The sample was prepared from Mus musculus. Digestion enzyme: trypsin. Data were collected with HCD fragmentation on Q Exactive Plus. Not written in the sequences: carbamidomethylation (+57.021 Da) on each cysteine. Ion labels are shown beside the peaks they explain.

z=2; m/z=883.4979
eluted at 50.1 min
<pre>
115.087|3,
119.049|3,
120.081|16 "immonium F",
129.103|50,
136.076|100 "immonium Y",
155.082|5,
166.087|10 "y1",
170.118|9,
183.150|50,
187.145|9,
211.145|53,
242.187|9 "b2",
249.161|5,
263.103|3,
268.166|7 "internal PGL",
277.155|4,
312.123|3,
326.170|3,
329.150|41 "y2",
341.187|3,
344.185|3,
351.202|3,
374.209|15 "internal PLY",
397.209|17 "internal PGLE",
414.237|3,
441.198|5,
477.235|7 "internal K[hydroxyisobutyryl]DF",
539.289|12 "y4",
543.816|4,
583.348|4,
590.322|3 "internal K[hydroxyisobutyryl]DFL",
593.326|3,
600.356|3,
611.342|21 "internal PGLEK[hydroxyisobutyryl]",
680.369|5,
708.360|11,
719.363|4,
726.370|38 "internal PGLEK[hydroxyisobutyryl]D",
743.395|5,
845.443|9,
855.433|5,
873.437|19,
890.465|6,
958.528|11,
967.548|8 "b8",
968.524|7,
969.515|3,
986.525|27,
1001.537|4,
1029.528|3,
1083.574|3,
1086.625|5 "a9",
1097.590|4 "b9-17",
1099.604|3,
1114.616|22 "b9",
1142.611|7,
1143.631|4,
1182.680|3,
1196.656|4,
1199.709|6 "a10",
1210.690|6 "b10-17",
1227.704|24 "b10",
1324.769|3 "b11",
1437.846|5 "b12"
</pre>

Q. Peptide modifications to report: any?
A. The answer is yes: hydroxyisobutyrylation on K7.

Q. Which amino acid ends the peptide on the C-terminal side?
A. That is phenylalanine (F).

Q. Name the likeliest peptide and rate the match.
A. LKPGLEK[hydroxyisobutyryl]DFLPLYF
Reliability: fairly confident, 90%

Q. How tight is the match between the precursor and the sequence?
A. A theoretical m/z of 883.4924 puts the error at +6.2 ppm.

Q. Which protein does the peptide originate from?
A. 2',3'-cyclic-nucleotide 3'-phosphodiesterase (Cnp, P16330), residues 176 to 189.

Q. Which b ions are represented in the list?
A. b2, b8, b9, b10, b11 and b12.